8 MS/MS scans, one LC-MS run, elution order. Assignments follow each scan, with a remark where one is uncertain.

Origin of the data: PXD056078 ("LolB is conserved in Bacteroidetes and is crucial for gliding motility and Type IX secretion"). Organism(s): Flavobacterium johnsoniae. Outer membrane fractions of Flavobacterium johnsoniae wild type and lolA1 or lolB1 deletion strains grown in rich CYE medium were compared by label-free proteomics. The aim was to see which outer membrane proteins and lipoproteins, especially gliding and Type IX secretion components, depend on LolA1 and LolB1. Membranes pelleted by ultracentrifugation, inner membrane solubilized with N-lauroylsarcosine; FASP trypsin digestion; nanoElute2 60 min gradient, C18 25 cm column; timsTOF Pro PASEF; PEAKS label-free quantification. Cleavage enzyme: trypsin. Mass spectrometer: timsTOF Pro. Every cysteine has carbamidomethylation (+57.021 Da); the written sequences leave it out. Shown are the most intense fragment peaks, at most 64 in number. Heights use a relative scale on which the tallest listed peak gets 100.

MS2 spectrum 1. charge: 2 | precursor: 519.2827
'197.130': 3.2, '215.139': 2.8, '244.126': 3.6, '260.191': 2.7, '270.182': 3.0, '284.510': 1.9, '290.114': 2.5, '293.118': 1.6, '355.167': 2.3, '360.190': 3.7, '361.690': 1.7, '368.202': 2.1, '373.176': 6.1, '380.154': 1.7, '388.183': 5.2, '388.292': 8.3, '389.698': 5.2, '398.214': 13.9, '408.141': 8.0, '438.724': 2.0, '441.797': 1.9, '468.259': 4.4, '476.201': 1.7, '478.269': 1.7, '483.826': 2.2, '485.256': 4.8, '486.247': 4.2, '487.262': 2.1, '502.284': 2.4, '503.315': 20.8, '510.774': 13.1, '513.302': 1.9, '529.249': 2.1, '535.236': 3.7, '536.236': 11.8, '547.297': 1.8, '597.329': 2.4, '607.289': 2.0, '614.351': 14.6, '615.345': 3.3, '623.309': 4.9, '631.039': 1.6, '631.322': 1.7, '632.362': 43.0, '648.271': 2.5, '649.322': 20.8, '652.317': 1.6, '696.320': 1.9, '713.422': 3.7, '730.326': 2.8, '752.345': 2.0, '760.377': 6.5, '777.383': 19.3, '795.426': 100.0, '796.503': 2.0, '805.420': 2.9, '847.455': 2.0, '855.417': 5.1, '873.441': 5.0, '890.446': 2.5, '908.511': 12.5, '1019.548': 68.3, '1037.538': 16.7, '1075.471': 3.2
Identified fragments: 388.292 is y3 +KIK, 503.315 is y4 +D, 632.362 is y5 +E, 795.426 is y6 +Y, 398.214 is y6++, 908.511 is y7 +L, 535.236 is b4, 614.351 is y5-H2O, 389.698 is y6-NH3++, 388.183 is b3-H2O, 873.441 is b7-H2O, 215.139 is a2, 510.774 is precursor-NH3++, 408.141 is internal YED, 536.236 is internal YEDK
Peptide: ELYEDKIK (very likely, 90%)

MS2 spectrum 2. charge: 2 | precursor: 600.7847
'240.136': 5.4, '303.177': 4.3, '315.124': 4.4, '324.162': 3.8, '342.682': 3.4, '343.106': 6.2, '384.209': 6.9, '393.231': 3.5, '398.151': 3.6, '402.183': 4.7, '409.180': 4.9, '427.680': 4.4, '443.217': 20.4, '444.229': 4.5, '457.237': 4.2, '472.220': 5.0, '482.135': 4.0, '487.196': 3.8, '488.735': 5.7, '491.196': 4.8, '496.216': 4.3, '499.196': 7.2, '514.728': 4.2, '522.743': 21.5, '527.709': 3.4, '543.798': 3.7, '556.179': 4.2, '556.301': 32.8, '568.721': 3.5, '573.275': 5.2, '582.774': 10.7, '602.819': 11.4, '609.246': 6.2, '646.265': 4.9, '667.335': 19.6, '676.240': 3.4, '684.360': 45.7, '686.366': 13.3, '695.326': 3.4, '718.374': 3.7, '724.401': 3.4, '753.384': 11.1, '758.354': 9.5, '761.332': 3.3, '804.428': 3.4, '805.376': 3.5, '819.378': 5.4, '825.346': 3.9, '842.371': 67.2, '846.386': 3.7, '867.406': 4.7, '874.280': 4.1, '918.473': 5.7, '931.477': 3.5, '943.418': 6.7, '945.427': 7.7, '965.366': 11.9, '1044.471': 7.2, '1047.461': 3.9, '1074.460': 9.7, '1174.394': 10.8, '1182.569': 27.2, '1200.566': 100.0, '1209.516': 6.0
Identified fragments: none made
Peptide: no reliable match

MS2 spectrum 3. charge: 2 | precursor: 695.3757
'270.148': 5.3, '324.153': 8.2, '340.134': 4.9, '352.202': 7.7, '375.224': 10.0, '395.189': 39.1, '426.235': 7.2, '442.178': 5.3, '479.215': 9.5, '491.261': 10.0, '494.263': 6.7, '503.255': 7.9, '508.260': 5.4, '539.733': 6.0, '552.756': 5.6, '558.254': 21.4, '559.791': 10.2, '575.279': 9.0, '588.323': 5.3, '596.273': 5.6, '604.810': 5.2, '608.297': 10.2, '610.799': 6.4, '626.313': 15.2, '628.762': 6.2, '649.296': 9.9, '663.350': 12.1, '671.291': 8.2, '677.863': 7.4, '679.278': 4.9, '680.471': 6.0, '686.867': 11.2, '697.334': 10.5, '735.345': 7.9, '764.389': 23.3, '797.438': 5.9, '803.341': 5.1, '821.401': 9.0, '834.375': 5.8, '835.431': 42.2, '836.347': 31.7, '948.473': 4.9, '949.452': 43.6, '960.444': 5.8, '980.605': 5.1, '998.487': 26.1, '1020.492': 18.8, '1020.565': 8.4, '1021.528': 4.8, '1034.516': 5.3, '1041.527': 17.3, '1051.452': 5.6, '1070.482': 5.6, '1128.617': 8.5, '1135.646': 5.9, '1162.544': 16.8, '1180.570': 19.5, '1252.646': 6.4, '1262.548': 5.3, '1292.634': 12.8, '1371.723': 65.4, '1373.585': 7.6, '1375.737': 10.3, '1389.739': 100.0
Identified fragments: none made
Peptide: unknown

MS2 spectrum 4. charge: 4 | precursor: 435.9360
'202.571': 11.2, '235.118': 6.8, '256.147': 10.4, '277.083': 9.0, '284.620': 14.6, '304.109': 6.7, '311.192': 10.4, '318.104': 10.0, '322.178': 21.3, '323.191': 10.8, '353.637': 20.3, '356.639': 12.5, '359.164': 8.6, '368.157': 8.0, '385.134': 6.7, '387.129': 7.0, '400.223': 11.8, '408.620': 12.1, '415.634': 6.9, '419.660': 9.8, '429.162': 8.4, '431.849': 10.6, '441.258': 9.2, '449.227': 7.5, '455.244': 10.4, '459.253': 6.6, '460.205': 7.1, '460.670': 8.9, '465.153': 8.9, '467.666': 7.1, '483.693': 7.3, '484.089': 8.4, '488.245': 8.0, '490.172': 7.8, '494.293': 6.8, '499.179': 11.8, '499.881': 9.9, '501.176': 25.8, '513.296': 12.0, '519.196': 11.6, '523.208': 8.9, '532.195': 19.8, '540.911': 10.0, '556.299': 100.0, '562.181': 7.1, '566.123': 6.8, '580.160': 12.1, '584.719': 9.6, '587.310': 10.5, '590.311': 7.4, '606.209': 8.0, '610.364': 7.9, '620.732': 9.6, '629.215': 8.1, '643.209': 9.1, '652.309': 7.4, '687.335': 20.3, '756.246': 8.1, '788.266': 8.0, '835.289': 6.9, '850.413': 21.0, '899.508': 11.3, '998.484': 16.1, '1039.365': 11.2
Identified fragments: none made
Peptide: none found

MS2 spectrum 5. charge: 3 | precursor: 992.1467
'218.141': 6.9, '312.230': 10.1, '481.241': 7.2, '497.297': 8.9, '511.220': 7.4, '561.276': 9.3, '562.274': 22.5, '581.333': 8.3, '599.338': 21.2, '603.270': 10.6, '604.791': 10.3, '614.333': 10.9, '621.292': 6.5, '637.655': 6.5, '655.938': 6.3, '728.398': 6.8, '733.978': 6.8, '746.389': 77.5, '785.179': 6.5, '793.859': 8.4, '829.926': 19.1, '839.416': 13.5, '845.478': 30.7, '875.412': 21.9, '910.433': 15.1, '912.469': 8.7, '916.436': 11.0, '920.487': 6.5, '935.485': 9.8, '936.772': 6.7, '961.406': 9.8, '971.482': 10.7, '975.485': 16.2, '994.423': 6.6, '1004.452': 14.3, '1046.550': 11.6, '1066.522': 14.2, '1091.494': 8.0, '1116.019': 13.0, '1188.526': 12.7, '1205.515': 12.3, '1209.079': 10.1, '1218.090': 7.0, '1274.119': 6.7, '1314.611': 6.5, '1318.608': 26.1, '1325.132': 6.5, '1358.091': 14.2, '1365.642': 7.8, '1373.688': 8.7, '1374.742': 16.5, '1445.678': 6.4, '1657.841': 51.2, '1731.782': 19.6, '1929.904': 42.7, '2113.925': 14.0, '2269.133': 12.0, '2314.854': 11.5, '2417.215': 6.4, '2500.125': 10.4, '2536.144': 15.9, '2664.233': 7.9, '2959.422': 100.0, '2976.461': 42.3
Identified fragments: none made
Peptide: no reliable match
Some peaks fit a peptide that may have been co-isolated: VLVETGFVSNPTEGNILNSEEGQDDIAK (3+), giving 312.230 is b3, 599.338 is b6, 845.478 is b8, 875.412 is y8, 1004.452 is y9, 1046.550 is b10, 1318.608 is y12, 1373.688 is b13, 1657.841 is b16, 1929.904 is y18, 2664.233 is y25

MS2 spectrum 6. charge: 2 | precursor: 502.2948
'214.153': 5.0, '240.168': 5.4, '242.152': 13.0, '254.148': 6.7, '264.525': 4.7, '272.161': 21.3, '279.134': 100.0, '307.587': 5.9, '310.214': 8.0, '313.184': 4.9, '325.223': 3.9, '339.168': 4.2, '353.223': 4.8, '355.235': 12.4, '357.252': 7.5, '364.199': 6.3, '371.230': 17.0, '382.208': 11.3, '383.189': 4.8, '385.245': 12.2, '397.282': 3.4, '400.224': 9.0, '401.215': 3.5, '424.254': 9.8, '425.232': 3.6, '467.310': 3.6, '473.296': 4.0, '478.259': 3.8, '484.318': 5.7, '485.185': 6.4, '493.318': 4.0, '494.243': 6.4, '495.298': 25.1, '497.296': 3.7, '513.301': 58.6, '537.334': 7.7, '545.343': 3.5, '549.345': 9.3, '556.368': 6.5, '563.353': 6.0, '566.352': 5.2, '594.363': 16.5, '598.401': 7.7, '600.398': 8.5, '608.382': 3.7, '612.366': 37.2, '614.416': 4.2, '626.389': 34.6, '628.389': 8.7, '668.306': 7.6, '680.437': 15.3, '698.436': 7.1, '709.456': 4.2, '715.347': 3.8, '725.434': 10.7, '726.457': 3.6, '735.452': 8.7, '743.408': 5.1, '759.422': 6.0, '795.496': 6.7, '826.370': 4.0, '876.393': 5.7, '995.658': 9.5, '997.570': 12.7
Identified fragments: none made
Peptide: no peptide assigned

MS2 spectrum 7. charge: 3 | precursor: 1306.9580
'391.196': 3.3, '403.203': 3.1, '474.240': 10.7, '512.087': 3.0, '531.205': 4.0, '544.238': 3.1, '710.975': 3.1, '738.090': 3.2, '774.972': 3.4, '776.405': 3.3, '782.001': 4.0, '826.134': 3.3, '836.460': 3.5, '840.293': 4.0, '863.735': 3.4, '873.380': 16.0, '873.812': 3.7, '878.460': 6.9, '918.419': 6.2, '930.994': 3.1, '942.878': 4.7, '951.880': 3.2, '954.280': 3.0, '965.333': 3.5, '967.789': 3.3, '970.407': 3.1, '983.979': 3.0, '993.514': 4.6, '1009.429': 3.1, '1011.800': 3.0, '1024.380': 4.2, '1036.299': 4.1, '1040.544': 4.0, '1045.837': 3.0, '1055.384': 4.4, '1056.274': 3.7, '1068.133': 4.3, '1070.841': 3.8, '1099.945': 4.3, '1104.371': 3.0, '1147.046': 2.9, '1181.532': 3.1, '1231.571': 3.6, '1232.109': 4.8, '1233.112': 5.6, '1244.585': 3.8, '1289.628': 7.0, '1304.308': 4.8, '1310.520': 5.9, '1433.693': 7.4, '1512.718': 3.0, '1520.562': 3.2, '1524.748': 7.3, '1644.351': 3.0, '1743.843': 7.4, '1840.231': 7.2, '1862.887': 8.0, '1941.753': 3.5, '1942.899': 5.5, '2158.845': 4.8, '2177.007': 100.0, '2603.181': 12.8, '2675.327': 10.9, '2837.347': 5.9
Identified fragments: none made
Peptide: unassigned

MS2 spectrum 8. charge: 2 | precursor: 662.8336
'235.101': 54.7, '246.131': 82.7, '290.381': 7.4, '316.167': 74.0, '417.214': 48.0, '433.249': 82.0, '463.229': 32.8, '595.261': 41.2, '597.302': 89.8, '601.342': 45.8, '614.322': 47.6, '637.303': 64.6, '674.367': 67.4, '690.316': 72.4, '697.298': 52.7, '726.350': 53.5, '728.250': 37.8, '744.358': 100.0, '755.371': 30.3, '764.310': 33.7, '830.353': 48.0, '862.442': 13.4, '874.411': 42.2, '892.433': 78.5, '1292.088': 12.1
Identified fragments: none made
Peptide: no reliable match